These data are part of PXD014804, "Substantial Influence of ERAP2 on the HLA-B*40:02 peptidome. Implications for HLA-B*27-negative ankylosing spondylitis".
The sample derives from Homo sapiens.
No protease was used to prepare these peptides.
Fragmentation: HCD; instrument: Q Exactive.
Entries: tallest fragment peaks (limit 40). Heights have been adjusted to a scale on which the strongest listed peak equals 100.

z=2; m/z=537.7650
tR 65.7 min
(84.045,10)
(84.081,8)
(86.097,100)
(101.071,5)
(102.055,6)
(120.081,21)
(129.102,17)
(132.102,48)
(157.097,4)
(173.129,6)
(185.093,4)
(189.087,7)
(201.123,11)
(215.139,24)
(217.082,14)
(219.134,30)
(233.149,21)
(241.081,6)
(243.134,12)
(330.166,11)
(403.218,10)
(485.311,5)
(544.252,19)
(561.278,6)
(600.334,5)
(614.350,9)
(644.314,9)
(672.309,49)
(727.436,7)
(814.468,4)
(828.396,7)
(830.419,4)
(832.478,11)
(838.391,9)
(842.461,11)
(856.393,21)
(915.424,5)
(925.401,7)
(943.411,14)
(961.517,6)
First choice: (-17.03)-QEFRQPSSL
ID confidence: 0.99
Bond coverage: 5 of 8
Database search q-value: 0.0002
Source protein: Ubinuclein-1 (UBN1, Q9NPG3)
Position in protein: 345-353
Precursor neutral mass: 1073.515 Da
Marked peaks: imm. L/I (86.097), b5 (672.309), y1 (132.102), y2 (219.134), imm. F (120.081), b7 (856.393), b4 (544.252), y2-H2O (201.123), y4 (403.218), a1 (84.045), a5 (644.314), b7-H2O (838.391), a7 (828.396), imm. E (102.055), b2 (241.081), EFRQ internal (561.278), imm. Q (101.071), PS-CO internal (157.097), PS internal (185.093)
Apparently also in the isolation window: LEKSGVLDTL/2 at m/z 537.81, with y2 (233.149), b2 (243.134), b6 (614.350), b7 (727.436), y8 (832.478), b8 (842.461), y9 (961.517)